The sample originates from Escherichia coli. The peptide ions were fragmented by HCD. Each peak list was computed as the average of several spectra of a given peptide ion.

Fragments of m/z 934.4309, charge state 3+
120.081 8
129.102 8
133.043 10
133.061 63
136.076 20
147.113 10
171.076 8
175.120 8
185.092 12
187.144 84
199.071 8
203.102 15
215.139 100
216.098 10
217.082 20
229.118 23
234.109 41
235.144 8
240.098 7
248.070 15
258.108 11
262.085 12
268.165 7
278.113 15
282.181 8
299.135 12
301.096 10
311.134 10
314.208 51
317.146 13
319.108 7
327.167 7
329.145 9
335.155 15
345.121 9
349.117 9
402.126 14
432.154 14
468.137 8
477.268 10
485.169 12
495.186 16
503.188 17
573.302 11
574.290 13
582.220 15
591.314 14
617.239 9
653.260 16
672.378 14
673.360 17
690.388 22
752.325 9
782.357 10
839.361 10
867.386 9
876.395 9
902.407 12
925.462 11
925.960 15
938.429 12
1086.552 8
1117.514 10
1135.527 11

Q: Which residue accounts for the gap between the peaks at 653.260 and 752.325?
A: Observed difference: 99.065. Matching residue: valine (V). Residue mass: 99.068.

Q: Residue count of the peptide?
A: Number of residues: 26.

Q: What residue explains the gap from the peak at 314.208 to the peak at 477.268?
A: The distance between the peaks is 163.060, which fits the residue mass of tyrosine (Y), 163.063.

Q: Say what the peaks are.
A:
y1 133.061
y2 234.109
y3 335.155
y4 495.186
y5 582.220
y6 653.260
y7 752.325
y8 839.361
y9 938.429
b2 215.139
b3 314.208
b4 477.268
b5 591.314
b6 690.388
b10 1135.527
y2-H2O 216.098
y2-NH3 217.082
y3-H2O 317.146
b5-H2O 573.302
b5-NH3 574.290
b6-H2O 672.378
b6-NH3 673.360
b10-H2O 1117.514
a2 187.144
int TT-H2O 185.092
int TT 203.102
int LD 229.118
int SC(cam) 248.070
int C(cam)T 262.085
int YN 278.113
int ASC(cam)-H2O 301.096
int ASC(cam) 319.108
int VND 329.145
int SC(cam)T 349.117
int DGND 402.126
C(cam) immonium 133.043
Y immonium 136.076

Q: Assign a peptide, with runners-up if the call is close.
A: TIVYNVNDDTLDGNDTIVSVASC(cam)TTN (0.99)

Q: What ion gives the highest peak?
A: Peak at m/z 215.139, assigned b2: the first 2 residues (TI), charge 1+.